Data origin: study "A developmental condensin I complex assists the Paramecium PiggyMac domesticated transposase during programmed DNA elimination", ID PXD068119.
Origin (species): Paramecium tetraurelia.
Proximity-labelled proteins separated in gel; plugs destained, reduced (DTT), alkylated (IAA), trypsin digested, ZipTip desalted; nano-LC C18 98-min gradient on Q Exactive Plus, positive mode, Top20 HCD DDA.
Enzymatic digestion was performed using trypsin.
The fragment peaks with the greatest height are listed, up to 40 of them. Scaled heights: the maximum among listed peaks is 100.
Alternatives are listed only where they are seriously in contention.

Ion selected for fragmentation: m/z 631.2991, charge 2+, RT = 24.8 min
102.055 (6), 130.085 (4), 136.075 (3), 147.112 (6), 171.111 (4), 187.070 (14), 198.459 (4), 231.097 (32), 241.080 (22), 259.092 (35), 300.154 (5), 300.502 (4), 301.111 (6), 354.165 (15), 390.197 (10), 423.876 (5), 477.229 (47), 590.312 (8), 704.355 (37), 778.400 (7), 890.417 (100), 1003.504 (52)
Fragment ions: 147.112 -> y1, 390.197 -> y3, 477.229 -> y4, 590.312 -> y5, 704.355 -> y6, 890.417 -> y8, 1003.504 -> y9, 259.092 -> b2, 130.085 -> y1-NH3, 241.080 -> b2-H2O, 354.165 -> b3-H2O, 102.055 -> a1, 231.097 -> a2, 171.111 -> int. LG, 187.070 -> int. GE, 300.154 -> int. ELG, 301.111 -> int. GEN
Peptide candidates:
  EELGENISNEK [99%]
Formula: C51H84N14O23 | Calculated mass: 1260.5834 Da | Precursor error: +0.2 ppm | Share of listed intensity explained: 95% | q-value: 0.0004 | Precursor neutral mass: 1260.584 Da | Order not shown by the fragments: G4-E5, N9-E10